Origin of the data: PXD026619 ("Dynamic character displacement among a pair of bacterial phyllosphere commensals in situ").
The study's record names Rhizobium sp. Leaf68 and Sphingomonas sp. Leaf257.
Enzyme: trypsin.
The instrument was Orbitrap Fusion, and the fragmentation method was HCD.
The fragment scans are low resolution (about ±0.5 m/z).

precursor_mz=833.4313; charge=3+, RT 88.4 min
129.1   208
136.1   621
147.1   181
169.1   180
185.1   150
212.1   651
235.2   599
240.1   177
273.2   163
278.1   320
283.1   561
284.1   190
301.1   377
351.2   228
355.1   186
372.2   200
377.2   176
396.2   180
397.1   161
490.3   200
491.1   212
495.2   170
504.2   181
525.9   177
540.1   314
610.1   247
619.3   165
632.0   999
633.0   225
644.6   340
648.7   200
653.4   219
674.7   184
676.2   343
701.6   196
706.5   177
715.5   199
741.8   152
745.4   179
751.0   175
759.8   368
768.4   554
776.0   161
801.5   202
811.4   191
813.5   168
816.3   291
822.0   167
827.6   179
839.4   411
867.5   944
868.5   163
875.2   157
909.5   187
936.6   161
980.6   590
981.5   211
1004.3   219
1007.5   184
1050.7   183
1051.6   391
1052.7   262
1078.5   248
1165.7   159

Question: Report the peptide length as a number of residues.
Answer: Residues: 22.

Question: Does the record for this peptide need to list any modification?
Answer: Negative.

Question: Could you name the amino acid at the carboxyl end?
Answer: K, that is, lysine.

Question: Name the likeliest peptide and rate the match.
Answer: VYEQRYPAAGTPNALVDLYVMK [almost certain]

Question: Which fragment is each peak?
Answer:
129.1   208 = y1-H2O
136.1   621 = immonium Y
147.1   181 = y1
169.1   180 = ?
185.1   150 = ?
212.1   651 = ?
235.2   599 = a2
240.1   177 = ?
273.2   163 = ?
278.1   320 = y2
283.1   561 = ?
284.1   190 = ?
301.1   377 = ?
351.2   228 = ?
355.1   186 = ?
372.2   200 = ?
377.2   176 = y3
396.2   180 = ?
397.1   161 = ?
490.3   200 = ?
491.1   212 = ?
495.2   170 = ?
504.2   181 = b8²⁺
525.9   177 = ?
540.1   314 = y4
610.1   247 = ?
619.3   165 = ?
632.0   999 = y11²⁺
633.0   225 = ?
644.6   340 = ?
648.7   200 = ?
653.4   219 = y5
674.7   184 = ?
676.2   343 = b5
701.6   196 = ?
706.5   177 = ?
715.5   199 = b13-H2O²⁺
741.8   152 = ?
745.4   179 = ?
751.0   175 = b14-H2O²⁺
759.8   368 = b14²⁺
768.4   554 = y6
776.0   161 = ?
801.5   202 = ?
811.4   191 = a6
813.5   168 = ?
816.3   291 = b15²⁺
822.0   167 = ?
827.6   179 = prec-H2O³⁺
839.4   411 = b6
867.5   944 = y7
868.5   163 = y7 13C
875.2   157 = ?
909.5   187 = ?
936.6   161 = ?
980.6   590 = y8
981.5   211 = y8 13C
1004.3   219 = ?
1007.5   184 = b8
1050.7   183 = ?
1051.6   391 = y9
1052.7   262 = y9 13C
1078.5   248 = b9
1165.7   159 = y10

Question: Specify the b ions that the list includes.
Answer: b5, b6, b8, b9, b14 and b15.

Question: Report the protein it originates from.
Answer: Peptidase S9 (SB4_03005, A0A147J246, Sphingomonas sanguinis), residues 261 to 282 (shared; other genes: 3).